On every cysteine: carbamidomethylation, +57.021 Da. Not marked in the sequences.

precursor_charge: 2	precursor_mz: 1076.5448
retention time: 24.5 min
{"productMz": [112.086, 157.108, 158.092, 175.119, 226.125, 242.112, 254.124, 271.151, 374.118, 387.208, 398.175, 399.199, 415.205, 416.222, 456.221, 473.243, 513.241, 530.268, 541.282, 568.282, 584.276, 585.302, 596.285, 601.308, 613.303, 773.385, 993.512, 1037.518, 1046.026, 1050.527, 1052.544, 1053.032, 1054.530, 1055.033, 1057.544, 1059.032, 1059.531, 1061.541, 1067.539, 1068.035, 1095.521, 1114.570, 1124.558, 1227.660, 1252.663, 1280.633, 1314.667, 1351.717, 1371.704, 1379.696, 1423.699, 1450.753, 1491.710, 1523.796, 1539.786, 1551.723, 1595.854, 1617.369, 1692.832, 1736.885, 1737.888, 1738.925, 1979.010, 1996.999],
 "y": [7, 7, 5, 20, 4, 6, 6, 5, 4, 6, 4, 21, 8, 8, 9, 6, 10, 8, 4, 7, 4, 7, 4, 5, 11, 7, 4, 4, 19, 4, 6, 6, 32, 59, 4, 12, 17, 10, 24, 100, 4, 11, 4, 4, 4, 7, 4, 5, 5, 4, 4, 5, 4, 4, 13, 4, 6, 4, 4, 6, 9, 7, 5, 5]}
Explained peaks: precursor-17^2+ = 1068.035, precursor-18^2+ = 1067.539, y4-17 = 399.199, y1 = 175.119, y19 = 1539.786, b6 = 613.303, y14 = 1114.570, y6-17 = 513.241, y21 = 1737.888, y5-17 = 456.221, y6 = 530.268, b4 = 415.205, y4 = 416.222, b13-17^2+ = 568.282, y9 = 773.385, y1-18 = 157.108, b15 = 1280.633, imm(R-17) = 112.086, y5 = 473.243, a4 = 387.208, b2-17 = 254.124, internal-GSP = 242.112, b21 = 1736.885, b2 = 271.151, y1-17 = 158.092, y17 = 1371.704, b17 = 1450.753, y7 = 601.308, y13 = 1057.544, y15 = 1227.660, b16 = 1379.696, y16 = 1314.667, b4-17 = 398.175, b6-17 = 596.285, y7-17 = 584.276
Candidate peptides:
* RNGSPTPAGSLGGGAVATAGGPGSR, near certain
Modified residues: none | Calculated mass: 2151.0781 Da | Precursor mass error: -1.4 ppm | Cleavages seen: 16 of 24 | Observed mass: 2151.075 Da

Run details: Sample details: run type: standard. How were the ions fragmented? By HCD. Origin: chemical peptide synthesis.